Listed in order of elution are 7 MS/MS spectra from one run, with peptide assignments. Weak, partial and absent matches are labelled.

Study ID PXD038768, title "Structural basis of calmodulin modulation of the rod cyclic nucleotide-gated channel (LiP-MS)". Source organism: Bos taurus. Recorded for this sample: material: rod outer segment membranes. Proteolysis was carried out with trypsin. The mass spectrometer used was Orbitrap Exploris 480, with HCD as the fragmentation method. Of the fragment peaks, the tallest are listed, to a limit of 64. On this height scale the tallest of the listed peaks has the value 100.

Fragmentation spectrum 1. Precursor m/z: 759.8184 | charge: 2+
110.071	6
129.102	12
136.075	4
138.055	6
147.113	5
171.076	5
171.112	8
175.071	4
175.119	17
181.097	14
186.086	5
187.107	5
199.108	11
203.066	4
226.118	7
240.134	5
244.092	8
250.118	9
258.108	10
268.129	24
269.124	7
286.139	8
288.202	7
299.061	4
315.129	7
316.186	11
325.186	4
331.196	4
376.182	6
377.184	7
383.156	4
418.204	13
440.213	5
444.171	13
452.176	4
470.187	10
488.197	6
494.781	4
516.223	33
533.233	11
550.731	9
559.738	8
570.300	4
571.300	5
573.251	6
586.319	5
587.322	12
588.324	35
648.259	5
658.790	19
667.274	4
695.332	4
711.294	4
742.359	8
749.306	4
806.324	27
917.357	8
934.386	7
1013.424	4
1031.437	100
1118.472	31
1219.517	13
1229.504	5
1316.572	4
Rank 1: SDPTSPQGTDDQDR (99%)
Mass error: -0.5 ppm | Bond coverage: 11 of 13 | Peptide ends: one end was not made by the enzyme
Identified fragments:
110.071	6	?
129.102	12	?
136.075	4	?
138.055	6	?
147.113	5	?
171.076	5	?
171.112	8	internal-PT-CO
175.071	4	a(2)
175.119	17	y(1)
181.097	14	internal-PT-H2O
186.086	5	internal-QG
187.107	5	?
199.108	11	internal-PT
203.066	4	b(2)
226.118	7	internal-PQ
240.134	5	?
244.092	8	internal-DQ
250.118	9	?
258.108	10	?
268.129	24	internal-PTS-H2O
269.124	7	?
286.139	8	internal-PTS
288.202	7	?
299.061	4	?
315.129	7	?
316.186	11	?
325.186	4	?
331.196	4	?
376.182	6	?
377.184	7	?
383.156	4	b(4)-H2O
418.204	13	y(3)
440.213	5	?
444.171	13	?
452.176	4	?
470.187	10	b(5)-H2O
488.197	6	b(5)
494.781	4	?
516.223	33	y(9)++
533.233	11	y(4)
550.731	9	y(10)-H2O++
559.738	8	y(10)++
570.300	4	?
571.300	5	?
573.251	6	?
586.319	5	?
587.322	12	?
588.324	35	?
648.259	5	y(5)
658.790	19	y(12)++
667.274	4	?
695.332	4	?
711.294	4	?
742.359	8	?
749.306	4	y(6)
806.324	27	y(7)
917.357	8	y(8)-NH3
934.386	7	y(8)
1013.424	4	y(9)-H2O
1031.437	100	y(9)
1118.472	31	y(10)
1219.517	13	y(11)
1229.504	5	?
1316.572	4	y(12)

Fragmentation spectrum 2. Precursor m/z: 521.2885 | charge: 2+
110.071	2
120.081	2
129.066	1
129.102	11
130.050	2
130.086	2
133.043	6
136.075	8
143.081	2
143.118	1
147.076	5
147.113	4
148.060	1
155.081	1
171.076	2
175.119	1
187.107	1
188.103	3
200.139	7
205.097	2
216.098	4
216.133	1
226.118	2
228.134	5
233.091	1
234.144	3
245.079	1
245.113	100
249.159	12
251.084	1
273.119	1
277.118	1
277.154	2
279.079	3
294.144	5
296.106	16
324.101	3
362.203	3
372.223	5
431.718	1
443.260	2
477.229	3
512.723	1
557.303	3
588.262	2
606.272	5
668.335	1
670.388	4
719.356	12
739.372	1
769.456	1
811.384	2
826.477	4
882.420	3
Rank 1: NTGVINAPQK (90%)
Mass error: +0.9 ppm | Bond coverage: 7 of 9 | Peptide ends: one end was not made by the enzyme
Identified fragments:
110.071	2	?
120.081	2	?
129.066	1	?
129.102	11	y(1)-H2O
130.050	2	?
130.086	2	y(1)-NH3
133.043	6	?
136.075	8	?
143.081	2	?
143.118	1	?
147.076	5	?
147.113	4	y(1)
148.060	1	?
155.081	1	?
171.076	2	?
175.119	1	?
187.107	1	?
188.103	3	a(2)
200.139	7	?
205.097	2	?
216.098	4	b(2)
216.133	1	?
226.118	2	?
228.134	5	?
233.091	1	?
234.144	3	?
245.079	1	?
245.113	100	?
249.159	12	?
251.084	1	?
273.119	1	b(3)
277.118	1	?
277.154	2	?
279.079	3	?
294.144	5	?
296.106	16	?
324.101	3	?
362.203	3	?
372.223	5	y(3)
431.718	1	?
443.260	2	y(4)
477.229	3	?
512.723	1	?
557.303	3	y(5)
588.262	2	?
606.272	5	?
668.335	1	?
670.388	4	y(6)
719.356	12	?
739.372	1	?
769.456	1	y(7)
811.384	2	?
826.477	4	y(8)
882.420	3	?

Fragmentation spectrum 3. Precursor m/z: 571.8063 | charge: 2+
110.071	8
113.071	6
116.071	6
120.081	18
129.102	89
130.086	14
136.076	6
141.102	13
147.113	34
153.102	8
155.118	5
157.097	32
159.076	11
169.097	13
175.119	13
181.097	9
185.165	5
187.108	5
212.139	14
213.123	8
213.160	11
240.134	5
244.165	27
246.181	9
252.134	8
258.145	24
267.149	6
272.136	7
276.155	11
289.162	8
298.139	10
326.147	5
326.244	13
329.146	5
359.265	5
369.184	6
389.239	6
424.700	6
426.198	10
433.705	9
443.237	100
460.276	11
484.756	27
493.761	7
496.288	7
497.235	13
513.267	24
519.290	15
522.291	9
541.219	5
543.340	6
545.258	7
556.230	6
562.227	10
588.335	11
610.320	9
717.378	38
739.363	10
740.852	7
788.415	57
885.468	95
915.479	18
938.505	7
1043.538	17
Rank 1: VGTPAEQALEK (99%)
Mass error: +0.1 ppm | Bond coverage: 10 of 10 | Peptide ends: one end was not made by the enzyme
Identified fragments:
110.071	8	?
113.071	6	?
116.071	6	?
120.081	18	?
129.102	89	a(2)
130.086	14	y(1)-NH3
136.076	6	?
141.102	13	internal-PA-CO
147.113	34	y(1)
153.102	8	?
155.118	5	?
157.097	32	b(2)
159.076	11	internal-GT
169.097	13	internal-PA
175.119	13	?
181.097	9	?
185.165	5	?
187.108	5	?
212.139	14	?
213.123	8	?
213.160	11	?
240.134	5	b(3)-H2O
244.165	27	?
246.181	9	?
252.134	8	?
258.145	24	b(3)
267.149	6	?
272.136	7	?
276.155	11	y(2)
289.162	8	?
298.139	10	internal-PAE
326.147	5	?
326.244	13	?
329.146	5	internal-AEQ
359.265	5	?
369.184	6	?
389.239	6	y(3)
424.700	6	?
426.198	10	internal-PAEQ
433.705	9	?
443.237	100	y(8)++
460.276	11	y(4)
484.756	27	y(9)-H2O++
493.761	7	y(9)++
496.288	7	?
497.235	13	internal-PAEQA
513.267	24	y(10)-H2O++
519.290	15	?
522.291	9	?
541.219	5	?
543.340	6	?
545.258	7	?
556.230	6	?
562.227	10	?
588.335	11	y(5)
610.320	9	internal-PAEQAL
717.378	38	y(6)
739.363	10	?
740.852	7	?
788.415	57	y(7)
885.468	95	y(8)
915.479	18	?
938.505	7	?
1043.538	17	y(10)

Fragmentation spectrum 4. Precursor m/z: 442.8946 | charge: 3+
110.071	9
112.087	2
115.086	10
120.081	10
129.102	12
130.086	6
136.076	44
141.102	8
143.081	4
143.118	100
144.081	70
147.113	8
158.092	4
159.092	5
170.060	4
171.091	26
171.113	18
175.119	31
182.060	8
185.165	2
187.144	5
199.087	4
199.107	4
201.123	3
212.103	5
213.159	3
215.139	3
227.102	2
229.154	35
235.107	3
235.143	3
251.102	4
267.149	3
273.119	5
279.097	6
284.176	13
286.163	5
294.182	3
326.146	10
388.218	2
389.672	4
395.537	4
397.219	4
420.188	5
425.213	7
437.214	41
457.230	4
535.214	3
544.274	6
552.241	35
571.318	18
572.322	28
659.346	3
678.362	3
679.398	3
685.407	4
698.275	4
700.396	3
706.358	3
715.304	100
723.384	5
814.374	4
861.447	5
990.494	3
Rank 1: AAPPETSEHLFK (85%)
Mass error: +0.3 ppm | Bond coverage: 6 of 11 | Peptide ends: one end was not made by the enzyme
Identified fragments:
110.071	9	Imm-H
112.087	2	?
115.086	10	a(2)
120.081	10	Imm-F
129.102	12	y(1)-H2O
130.086	6	y(1)-NH3
136.076	44	?
141.102	8	?
143.081	4	b(2)
143.118	100	?
144.081	70	?
147.113	8	y(1)
158.092	4	?
159.092	5	?
170.060	4	?
171.091	26	?
171.113	18	?
175.119	31	?
182.060	8	?
185.165	2	?
187.144	5	?
199.087	4	?
199.107	4	?
201.123	3	?
212.103	5	?
213.159	3	?
215.139	3	?
227.102	2	?
229.154	35	?
235.107	3	?
235.143	3	?
251.102	4	?
267.149	3	?
273.119	5	?
279.097	6	?
284.176	13	?
286.163	5	?
294.182	3	y(2)
326.146	10	?
388.218	2	?
389.672	4	?
395.537	4	y(10)+++
397.219	4	?
420.188	5	?
425.213	7	?
437.214	41	?
457.230	4	?
535.214	3	?
544.274	6	y(9)++
552.241	35	?
571.318	18	?
572.322	28	?
659.346	3	?
678.362	3	?
679.398	3	?
685.407	4	?
698.275	4	?
700.396	3	?
706.358	3	?
715.304	100	?
723.384	5	?
814.374	4	?
861.447	5	y(7)
990.494	3	y(8)

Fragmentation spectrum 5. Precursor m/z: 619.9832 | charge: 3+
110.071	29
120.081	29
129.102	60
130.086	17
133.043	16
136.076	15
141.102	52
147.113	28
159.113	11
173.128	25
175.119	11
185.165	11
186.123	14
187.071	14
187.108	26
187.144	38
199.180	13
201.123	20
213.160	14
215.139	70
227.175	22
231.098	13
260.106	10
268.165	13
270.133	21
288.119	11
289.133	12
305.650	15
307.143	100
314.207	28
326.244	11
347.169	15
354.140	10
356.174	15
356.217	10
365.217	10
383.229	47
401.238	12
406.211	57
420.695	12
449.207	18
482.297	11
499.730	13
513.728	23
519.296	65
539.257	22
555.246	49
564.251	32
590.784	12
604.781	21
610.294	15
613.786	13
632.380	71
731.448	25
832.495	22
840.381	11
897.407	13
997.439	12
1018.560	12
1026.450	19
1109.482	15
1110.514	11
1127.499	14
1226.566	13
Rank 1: (cam)-KSEHATEGETVILVC(cam)K (60%) or KSEH(cam)ATEGETVILVC(cam)K (10%)
Identified fragments, taking the likeliest candidate:
110.071	29	Imm-H
120.081	29	?
129.102	60	y(1)-H2O
130.086	17	y(1)-NH3
133.043	16	Imm-C(cam)
136.076	15	?
141.102	52	?
147.113	28	y(1)
159.113	11	?
173.128	25	internal-TV-CO
175.119	11	?
185.165	11	internal-VI-CO
186.123	14	b(1)
187.071	14	internal-EG
187.108	26	?
187.144	38	?
199.180	13	internal-IL-CO
201.123	20	internal-TV
213.160	14	internal-VI
215.139	70	?
227.175	22	internal-IL
231.098	13	internal-TE
260.106	10	internal-VC(cam)
268.165	13	?
270.133	21	b(4)++
288.119	11	internal-TEG
289.133	12	y(2)-H2O
305.650	15	b(5)++
307.143	100	y(2)
314.207	28	internal-TVI
326.244	11	internal-VIL
347.169	15	b(6)-H2O++
354.140	10	internal-SEH
356.174	15	b(6)++
356.217	10	?
365.217	10	?
383.229	47	?
401.238	12	?
406.211	57	y(3)
420.695	12	b(7)++
449.207	18	b(8)++
482.297	11	?
499.730	13	?
513.728	23	b(9)++
519.296	65	y(4)
539.257	22	b(4)
555.246	49	b(10)-H2O++
564.251	32	b(10)++
590.784	12	?
604.781	21	b(11)-H2O++
610.294	15	b(5)
613.786	13	b(11)++
632.380	71	y(5)
731.448	25	y(6)
832.495	22	y(7)
840.381	11	b(7)
897.407	13	b(8)
997.439	12	?
1018.560	12	y(9)
1026.450	19	b(9)
1109.482	15	b(10)-H2O
1110.514	11	?
1127.499	14	b(10)
1226.566	13	b(11)

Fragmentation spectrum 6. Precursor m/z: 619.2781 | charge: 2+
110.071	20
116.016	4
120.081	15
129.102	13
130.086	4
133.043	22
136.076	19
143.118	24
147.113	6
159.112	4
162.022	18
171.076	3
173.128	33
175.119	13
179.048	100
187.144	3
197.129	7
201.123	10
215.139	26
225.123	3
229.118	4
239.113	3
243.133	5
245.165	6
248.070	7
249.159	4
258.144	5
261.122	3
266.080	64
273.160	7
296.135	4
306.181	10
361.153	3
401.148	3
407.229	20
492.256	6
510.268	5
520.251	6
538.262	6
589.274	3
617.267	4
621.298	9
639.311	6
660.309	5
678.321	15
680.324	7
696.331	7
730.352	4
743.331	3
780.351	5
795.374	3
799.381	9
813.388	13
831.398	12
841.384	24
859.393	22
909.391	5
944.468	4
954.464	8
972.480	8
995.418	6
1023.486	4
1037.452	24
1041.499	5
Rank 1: ELSAHTGYLSC(cam) (99%)
Mass error: -2.3 ppm | Bond coverage: 7 of 10 | Peptide ends: one end was not made by the enzyme
Identified fragments:
110.071	20	Imm-H
116.016	4	?
120.081	15	?
129.102	13	?
130.086	4	?
133.043	22	Imm-C(cam)
136.076	19	Imm-Y
143.118	24	?
147.113	6	?
159.112	4	?
162.022	18	?
171.076	3	?
173.128	33	internal-LS-CO
175.119	13	?
179.048	100	y(1)
187.144	3	?
197.129	7	?
201.123	10	internal-LS
215.139	26	a(2)
225.123	3	b(2)-H2O
229.118	4	?
239.113	3	internal-HT
243.133	5	b(2)
245.165	6	?
248.070	7	y(2)-H2O
249.159	4	?
258.144	5	?
261.122	3	?
266.080	64	y(2)
273.160	7	?
296.135	4	internal-SAH
306.181	10	?
361.153	3	y(3)-H2O
401.148	3	?
407.229	20	?
492.256	6	?
510.268	5	a(5)
520.251	6	b(5)-H2O
538.262	6	b(5)
589.274	3	?
617.267	4	?
621.298	9	b(6)-H2O
639.311	6	b(6)
660.309	5	?
678.321	15	b(7)-H2O
680.324	7	?
696.331	7	b(7)
730.352	4	?
743.331	3	?
780.351	5	?
795.374	3	?
799.381	9	?
813.388	13	?
831.398	12	a(8)
841.384	24	b(8)-H2O
859.393	22	b(8)
909.391	5	?
944.468	4	?
954.464	8	b(9)-H2O
972.480	8	b(9)
995.418	6	y(9)
1023.486	4	?
1037.452	24	?
1041.499	5	b(10)-H2O

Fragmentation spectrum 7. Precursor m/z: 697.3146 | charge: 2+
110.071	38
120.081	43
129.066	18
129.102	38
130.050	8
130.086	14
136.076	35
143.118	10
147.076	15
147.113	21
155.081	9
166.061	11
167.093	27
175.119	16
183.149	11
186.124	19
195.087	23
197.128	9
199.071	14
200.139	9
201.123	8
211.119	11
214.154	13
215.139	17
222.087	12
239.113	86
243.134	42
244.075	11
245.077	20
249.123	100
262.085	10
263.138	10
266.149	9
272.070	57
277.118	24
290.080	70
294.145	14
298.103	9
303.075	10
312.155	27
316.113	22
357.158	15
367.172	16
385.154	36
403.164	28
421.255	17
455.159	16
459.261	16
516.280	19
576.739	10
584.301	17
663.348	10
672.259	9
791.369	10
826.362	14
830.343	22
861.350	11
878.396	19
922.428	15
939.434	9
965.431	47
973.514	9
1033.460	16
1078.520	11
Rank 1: EDALSSDTSGHFK (99%)
Mass error: -0.8 ppm | Bond coverage: 6 of 12 | Peptide ends: one end was not made by the enzyme
Identified fragments:
110.071	38	Imm-H
120.081	43	Imm-F
129.066	18	?
129.102	38	y(1)-H2O
130.050	8	?
130.086	14	y(1)-NH3
136.076	35	?
143.118	10	?
147.076	15	?
147.113	21	y(1)
155.081	9	?
166.061	11	?
167.093	27	?
175.119	16	?
183.149	11	?
186.124	19	?
195.087	23	?
197.128	9	?
199.071	14	?
200.139	9	?
201.123	8	?
211.119	11	?
214.154	13	?
215.139	17	?
222.087	12	?
239.113	86	?
243.134	42	?
244.075	11	?
245.077	20	b(2)
249.123	100	?
262.085	10	?
263.138	10	?
266.149	9	?
272.070	57	?
277.118	24	?
290.080	70	?
294.145	14	?
298.103	9	b(3)-H2O
303.075	10	?
312.155	27	?
316.113	22	b(3)
357.158	15	?
367.172	16	?
385.154	36	?
403.164	28	?
421.255	17	?
455.159	16	?
459.261	16	?
516.280	19	?
576.739	10	?
584.301	17	?
663.348	10	?
672.259	9	?
791.369	10	y(7)
826.362	14	?
830.343	22	?
861.350	11	?
878.396	19	y(8)
922.428	15	?
939.434	9	?
965.431	47	y(9)
973.514	9	?
1033.460	16	?
1078.520	11	y(10)